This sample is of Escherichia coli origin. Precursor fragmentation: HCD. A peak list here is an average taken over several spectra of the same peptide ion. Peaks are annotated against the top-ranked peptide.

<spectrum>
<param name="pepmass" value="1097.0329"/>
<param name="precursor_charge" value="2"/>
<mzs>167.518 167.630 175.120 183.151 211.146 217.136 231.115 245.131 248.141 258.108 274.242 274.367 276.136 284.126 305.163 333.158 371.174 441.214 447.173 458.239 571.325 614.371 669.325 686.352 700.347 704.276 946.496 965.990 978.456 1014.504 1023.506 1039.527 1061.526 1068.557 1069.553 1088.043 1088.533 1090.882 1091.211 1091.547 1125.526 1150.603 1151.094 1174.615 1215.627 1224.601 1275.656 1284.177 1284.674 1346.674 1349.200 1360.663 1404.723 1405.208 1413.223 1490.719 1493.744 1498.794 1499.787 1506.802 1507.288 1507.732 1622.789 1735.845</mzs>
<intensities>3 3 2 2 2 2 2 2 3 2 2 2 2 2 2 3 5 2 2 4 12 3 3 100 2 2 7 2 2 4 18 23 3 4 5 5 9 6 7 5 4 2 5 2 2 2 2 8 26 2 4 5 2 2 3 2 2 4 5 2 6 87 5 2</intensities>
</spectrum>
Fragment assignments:
686.35,b6
1507.73,y12
1039.53,y17++
571.33,b5
1088.53,precursor-NH3++
1069.55,b9 M+1
1088.04,precursor-H2O++
458.24,b4
1125.53,y9
1068.56,b9
1014.50,b17++
669.33,b6-NH3
1735.85,y14
441.21,b4-NH3
1346.67,b11
1224.60,y10
1215.63,b10
305.16,y2-NH3
284.13,b3-H2O
978.46,y8
1490.72,y12-NH3
700.35,y6
1493.74,b12
Call: DSVRLDPWVFMFSAGYRF (prob. 0.99)
Intensity explained: 62%
Source protein: Outer membrane protein W (ompW, P0A915)
Taxon: Escherichia coli
Order taken from the database: S2-R4, P7-W8, S13-R17